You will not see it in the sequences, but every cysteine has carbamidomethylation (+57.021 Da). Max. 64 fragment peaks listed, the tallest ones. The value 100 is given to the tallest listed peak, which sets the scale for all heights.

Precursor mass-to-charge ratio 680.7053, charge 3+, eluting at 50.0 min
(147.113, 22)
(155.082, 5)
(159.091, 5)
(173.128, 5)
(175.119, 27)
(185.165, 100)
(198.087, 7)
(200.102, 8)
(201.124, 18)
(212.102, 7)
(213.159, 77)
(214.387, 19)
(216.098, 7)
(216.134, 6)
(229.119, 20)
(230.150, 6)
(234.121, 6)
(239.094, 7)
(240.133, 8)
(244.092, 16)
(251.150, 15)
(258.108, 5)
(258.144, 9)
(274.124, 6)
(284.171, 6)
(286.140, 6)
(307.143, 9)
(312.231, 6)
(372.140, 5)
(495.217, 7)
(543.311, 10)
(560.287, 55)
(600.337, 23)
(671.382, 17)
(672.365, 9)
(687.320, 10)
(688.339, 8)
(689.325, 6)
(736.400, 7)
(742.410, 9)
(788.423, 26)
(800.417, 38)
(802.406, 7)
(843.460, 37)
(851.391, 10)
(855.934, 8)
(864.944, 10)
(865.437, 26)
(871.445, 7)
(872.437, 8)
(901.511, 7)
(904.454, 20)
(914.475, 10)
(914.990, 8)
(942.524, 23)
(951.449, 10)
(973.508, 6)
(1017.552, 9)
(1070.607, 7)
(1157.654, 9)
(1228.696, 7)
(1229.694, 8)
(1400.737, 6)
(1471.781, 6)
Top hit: VLVEGAAGDASKVTAAGPGLEK
How sure: very high, 99%
Close rivals: none close
Formula: C88H150N24O31
Monoisotopic mass: 2039.0899 Da
From protein: Uncharacterized protein (DPMN_118122, A0A9D4JN80)
Location: 145-166
Species: Dreissena polymorpha
Neutral mass: 2039.094 Da
Residues the ladder does not order: V1-L2, G5-A6, P18-E21
Labelled peaks:
(147.113, 22) (y1+)
(155.082, 5) (int. GP)
(159.091, 5) (?)
(173.128, 5) (int. VT-CO)
(175.119, 27) (?)
(185.165, 100) (a2+)
(198.087, 7) (?)
(200.102, 8) (int. GAA)
(201.124, 18) (int. VT)
(212.102, 7) (int. GPG)
(213.159, 77) (b2+)
(214.387, 19) (?)
(216.098, 7) (?)
(216.134, 6) (int. SK)
(229.119, 20) (int. VE)
(230.150, 6) (?)
(234.121, 6) (?)
(239.094, 7) (?)
(240.133, 8) (?)
(244.092, 16) (int. AGD)
(251.150, 15) (?)
(258.108, 5) (int. EGA)
(258.144, 9) (y2-H2O+)
(274.124, 6) (?)
(284.171, 6) (?)
(286.140, 6) (int. VEG)
(307.143, 9) (?)
(312.231, 6) (b3+)
(372.140, 5) (?)
(495.217, 7) (?)
(543.311, 10) (y5+)
(560.287, 55) (?)
(600.337, 23) (y6+)
(671.382, 17) (y7+)
(672.365, 9) (y14++)
(687.320, 10) (?)
(688.339, 8) (?)
(689.325, 6) (?)
(736.400, 7) (y16++)
(742.410, 9) (y8+)
(788.423, 26) (?)
(800.417, 38) (y18++)
(802.406, 7) (?)
(843.460, 37) (y9+)
(851.391, 10) (?)
(855.934, 8) (y19-H2O++)
(864.944, 10) (y19++)
(865.437, 26) (b10-H2O+)
(871.445, 7) (?)
(872.437, 8) (?)
(901.511, 7) (?)
(904.454, 20) (?)
(914.475, 10) (y20++)
(914.990, 8) (?)
(942.524, 23) (y10+)
(951.449, 10) (?)
(973.508, 6) (?)
(1017.552, 9) (?)
(1070.607, 7) (y11+)
(1157.654, 9) (y12+)
(1228.696, 7) (y13+)
(1229.694, 8) (y13+ 13C)
(1400.737, 6) (y15+)
(1471.781, 6) (y16+)

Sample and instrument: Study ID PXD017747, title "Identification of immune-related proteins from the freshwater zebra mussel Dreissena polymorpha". Sample organism: Dreissena polymorpha. Proteolytic enzyme: trypsin. The data come from Q Exactive HF.